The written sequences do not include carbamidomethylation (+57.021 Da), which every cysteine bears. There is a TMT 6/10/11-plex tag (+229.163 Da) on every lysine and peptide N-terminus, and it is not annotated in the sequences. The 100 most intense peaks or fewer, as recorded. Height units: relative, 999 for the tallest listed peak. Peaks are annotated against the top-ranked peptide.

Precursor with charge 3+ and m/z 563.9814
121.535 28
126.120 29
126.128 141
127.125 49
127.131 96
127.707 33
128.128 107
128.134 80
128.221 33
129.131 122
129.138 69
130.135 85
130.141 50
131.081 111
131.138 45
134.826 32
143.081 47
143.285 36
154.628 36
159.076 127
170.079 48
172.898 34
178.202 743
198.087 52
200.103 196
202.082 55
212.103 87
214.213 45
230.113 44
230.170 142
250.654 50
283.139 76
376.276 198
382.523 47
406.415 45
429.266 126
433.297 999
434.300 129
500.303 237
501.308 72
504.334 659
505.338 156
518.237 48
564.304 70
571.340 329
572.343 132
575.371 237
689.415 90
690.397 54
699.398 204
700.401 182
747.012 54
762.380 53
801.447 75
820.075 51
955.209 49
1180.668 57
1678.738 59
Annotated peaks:
376.276  y1
433.297  y2
504.334  y3
575.371  y4
689.415  y5
429.266  b2
500.303  b3
571.340  b4
699.398  b5
143.081  internal AA
200.103  internal AQ
202.082  internal NS
212.103  internal QT-H2O
230.113  internal QT
230.170  intact tag
126.120  reporter
126.128  reporter
127.125  reporter
127.131  reporter
128.128  reporter
128.134  reporter
129.131  reporter
129.138  reporter
130.135  reporter
130.141  reporter
131.138  reporter
434.300  y2 iso1
501.308  b3 iso1
505.338  y3 iso1
572.343  b4 iso1
700.401  b5 iso1
Best match: QAAAQTNSNAAGK
Probability: 0.99
Next best: nothing close
Modifications: only the fixed ones | Monoisotopic mass: 1688.9211 Da | Backbone bonds with an ion: 9 of 12 | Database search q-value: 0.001 | Protein's organism: Mus musculus | Observed mass: 1688.922 Da | Order not fixed by the main ion series: Q1-A2, T6-S8

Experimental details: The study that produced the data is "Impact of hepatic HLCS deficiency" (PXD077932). The sample was sourced from Mus musculus. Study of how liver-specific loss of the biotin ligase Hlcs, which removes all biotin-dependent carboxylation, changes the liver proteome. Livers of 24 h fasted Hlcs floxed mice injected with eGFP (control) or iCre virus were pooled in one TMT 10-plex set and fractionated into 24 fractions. Conditions of this sample: run type: fraction series; material: liver; genotype: Hlcs floxed; time: 24 h fasted; tmt mix: eGFP-injected control and iCre-injected Hlcs liver knockout; fraction: 16. Digestion was done with trypsin. Fragmentation: HCD; instrument: Orbitrap Fusion Lumos.